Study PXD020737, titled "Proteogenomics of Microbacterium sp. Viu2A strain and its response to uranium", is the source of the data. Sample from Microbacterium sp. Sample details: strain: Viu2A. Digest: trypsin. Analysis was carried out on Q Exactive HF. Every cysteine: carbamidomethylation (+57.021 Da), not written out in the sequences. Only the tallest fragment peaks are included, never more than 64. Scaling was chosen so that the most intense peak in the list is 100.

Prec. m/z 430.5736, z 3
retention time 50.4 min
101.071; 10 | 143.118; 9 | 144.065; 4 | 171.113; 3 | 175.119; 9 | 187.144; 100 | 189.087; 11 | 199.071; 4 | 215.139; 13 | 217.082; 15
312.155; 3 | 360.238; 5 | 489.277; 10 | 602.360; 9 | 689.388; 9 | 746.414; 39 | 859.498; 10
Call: TLDTLGSLEGKR (0.99)
Modified residues: none
Calculated mass: 1288.6987 Da
Mass error: +0.2 ppm
Explained intensity: 95%
Bond coverage: 8 of 11
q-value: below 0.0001
Order not shown by the fragments: T1-L2, D3-T4, G10-K11
Fragment matches:
101.071; 10 [unassigned] | 143.118; 9 [internal LG-CO] | 144.065; 4 [unassigned] | 171.113; 3 [internal LG] | 175.119; 9 [y(1)] | 187.144; 100 [a(2)] | 189.087; 11 [internal DT-CO] | 199.071; 4 [internal DT-H2O] | 215.139; 13 [b(2)] | 217.082; 15 [internal DT]
312.155; 3 [b(3)-H2O] | 360.238; 5 [y(3)] | 489.277; 10 [y(4)] | 602.360; 9 [y(5)] | 689.388; 9 [y(6)] | 746.414; 39 [y(7)] | 859.498; 10 [y(8)]